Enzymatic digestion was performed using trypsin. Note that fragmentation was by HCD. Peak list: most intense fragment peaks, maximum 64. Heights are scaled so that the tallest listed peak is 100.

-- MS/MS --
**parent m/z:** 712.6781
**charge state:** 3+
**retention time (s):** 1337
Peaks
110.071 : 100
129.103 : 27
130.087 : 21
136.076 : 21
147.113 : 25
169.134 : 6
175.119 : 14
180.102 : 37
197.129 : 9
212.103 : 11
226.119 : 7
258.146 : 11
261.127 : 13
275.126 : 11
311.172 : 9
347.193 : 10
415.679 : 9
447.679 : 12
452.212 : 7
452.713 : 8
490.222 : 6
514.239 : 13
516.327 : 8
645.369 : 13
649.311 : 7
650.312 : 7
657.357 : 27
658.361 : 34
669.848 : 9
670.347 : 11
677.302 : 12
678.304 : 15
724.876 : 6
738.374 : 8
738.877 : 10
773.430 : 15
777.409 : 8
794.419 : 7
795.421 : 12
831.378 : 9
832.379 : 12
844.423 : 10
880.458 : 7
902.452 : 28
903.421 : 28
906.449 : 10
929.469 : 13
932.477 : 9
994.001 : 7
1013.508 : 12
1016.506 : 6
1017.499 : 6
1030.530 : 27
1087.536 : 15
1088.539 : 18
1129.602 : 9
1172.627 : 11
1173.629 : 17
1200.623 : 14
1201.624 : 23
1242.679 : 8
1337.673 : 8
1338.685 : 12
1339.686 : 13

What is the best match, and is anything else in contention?
LM[Oxidation]EYGHM[Oxidation]LVQEQENVKR
Chance of being right: 0.99

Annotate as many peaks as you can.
{"immonium H": 110.07, "immonium Y": 136.08, "y1": 175.12, "b2-CH4SO": 197.13, "b2": 261.13, "b7(2+)": 447.68, "y4": 516.33, "y5": 645.37, "y6": 773.43, "y8-NH3": 1013.51, "y8": 1030.53, "y9": 1129.60, "y10": 1242.68}

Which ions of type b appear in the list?
b2 and b7.

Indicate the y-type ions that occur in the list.
y1, y4, y5, y6, y8, y9 and y10.

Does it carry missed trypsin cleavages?
Missed after K16; count 1.

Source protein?
Ribulose bisphosphate carboxylase/oxygenase activase, chloroplastic (RcaB, Q9M4V3), residues 387 to 403; number of other genes with the same peptide: 6.